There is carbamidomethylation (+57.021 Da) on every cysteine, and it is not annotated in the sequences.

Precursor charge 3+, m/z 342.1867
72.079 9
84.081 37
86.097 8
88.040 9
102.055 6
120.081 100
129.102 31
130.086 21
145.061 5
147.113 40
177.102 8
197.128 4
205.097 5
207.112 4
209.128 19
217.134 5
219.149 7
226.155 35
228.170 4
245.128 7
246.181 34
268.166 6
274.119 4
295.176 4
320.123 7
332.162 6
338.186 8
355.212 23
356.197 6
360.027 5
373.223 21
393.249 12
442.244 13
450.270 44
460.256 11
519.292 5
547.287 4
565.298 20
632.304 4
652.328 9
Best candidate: KPFSN(+0.98)GFVK
Confidence: 98%
Theoretical neutral mass: 1023.5389 Da | Error: -0.6 ppm | Explained intensity: 88% | Cleavages seen: 7 of 8 | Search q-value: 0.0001 | Protein: Amidophosphoribosyltransferase (SMACR_04380, A0A8S8ZJQ4) | Taxon: Sordaria macrospora | Residues the ladder does not order: K1-P2
Matched peaks:
immonium V 72.079
immonium K-NH3 84.081
immonium F 120.081
y1-H2O 129.102
y1-NH3 130.086
y1 147.113
GF-CO internal 177.102
y3++ 197.128
GF internal 205.097
b2-NH3 209.128
PF-CO internal 217.134
b2 226.155
y2-H2O 228.170
PF internal 245.128
y2 246.181
N(+0.98)GF internal 320.123
PFS internal 332.162
b3-H2O 355.212
b3-NH3 356.197
b3 373.223
y3 393.249
b4-H2O 442.244
y4 450.270
b4 460.256
y5 565.298
b6 632.304
y6 652.328

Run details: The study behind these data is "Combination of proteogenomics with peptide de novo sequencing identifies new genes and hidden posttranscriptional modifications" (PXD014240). Species of origin: Sordaria macrospora. Experimental condition: strain: R19027 (wild type); genotype: wild type; genome: PRJNA391581; material: mycelium; time: 7 days; medium: BMM liquid medium; method: trypsin digestion, pH 8. The protein sample was treated with trypsin for digestion.